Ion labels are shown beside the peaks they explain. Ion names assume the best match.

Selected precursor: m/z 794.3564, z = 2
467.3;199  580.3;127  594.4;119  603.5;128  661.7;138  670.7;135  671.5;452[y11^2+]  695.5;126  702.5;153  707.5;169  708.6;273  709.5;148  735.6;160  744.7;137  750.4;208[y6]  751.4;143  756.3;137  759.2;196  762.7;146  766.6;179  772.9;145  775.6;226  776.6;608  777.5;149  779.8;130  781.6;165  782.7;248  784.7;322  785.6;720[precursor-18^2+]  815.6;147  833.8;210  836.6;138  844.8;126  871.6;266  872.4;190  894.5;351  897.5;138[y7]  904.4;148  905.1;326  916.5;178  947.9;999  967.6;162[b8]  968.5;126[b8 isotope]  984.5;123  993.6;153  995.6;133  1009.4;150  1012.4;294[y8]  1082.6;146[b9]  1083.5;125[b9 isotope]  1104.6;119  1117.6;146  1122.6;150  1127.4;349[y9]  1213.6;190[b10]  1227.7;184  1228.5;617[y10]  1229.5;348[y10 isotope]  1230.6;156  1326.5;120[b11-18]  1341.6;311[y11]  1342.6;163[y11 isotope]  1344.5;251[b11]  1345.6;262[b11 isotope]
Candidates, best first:
* VFITDDFEDMMPK, 0.99
PTMs: none
Chemical formula: C71H106N14O23S2
Calculated mass: 1586.6997 Da
Mass error: -0.9 ppm
Matched intensity: 35%
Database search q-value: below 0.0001
Precursor neutral mass: 1586.698 Da
Order not shown by the fragments: V1-F2, P12-K13

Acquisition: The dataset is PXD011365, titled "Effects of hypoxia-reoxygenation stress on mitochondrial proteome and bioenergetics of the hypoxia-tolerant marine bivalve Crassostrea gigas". The analysed material came from Magallana gigas. Sample details: material: gill mitochondria; extract: phosphoprotein-enriched mitochondrial proteins. Protease for the digest: trypsin. The fragment scans are low resolution (about ±0.5 m/z).